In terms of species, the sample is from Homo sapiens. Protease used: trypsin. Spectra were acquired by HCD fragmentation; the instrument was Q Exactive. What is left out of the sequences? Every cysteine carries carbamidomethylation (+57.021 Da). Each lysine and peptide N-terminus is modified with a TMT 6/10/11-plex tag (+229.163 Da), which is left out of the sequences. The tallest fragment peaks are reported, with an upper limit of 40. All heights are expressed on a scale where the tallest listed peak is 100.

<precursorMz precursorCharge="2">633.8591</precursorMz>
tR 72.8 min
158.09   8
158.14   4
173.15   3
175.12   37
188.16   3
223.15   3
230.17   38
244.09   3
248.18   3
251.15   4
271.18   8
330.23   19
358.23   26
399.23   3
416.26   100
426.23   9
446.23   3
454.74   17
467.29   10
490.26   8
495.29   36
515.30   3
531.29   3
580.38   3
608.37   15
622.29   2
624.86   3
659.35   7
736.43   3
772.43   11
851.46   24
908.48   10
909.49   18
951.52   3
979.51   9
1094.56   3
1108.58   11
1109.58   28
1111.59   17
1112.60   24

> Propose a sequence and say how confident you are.
- QHIQDGALR: 99%

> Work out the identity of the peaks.
158.09 = y1-NH3, 175.12 = y1, 223.15 = int HI-CO, 230.17 = tag ion, 244.09 = int QD, 251.15 = int HI, 271.18 = y2-NH3, 330.23 = a1, 358.23 = b1, 399.23 = y4-NH3, 416.26 = y4, 426.23 = b5²⁺, 446.23 = b6-NH3²⁺, 454.74 = b6²⁺, 467.29 = a2, 490.26 = b7²⁺, 495.29 = b2, 531.29 = y5, 580.38 = a3, 608.37 = b3, 624.86 = precursor-H2O²⁺, 659.35 = y6, 736.43 = b4, 772.43 = y7, 851.46 = b5, 908.48 = b6, 909.49 = y8, 951.52 = a7, 979.51 = b7

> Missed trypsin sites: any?
None present.

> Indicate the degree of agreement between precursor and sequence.
Against the calculated m/z of 633.8594, the error is -0.5 ppm.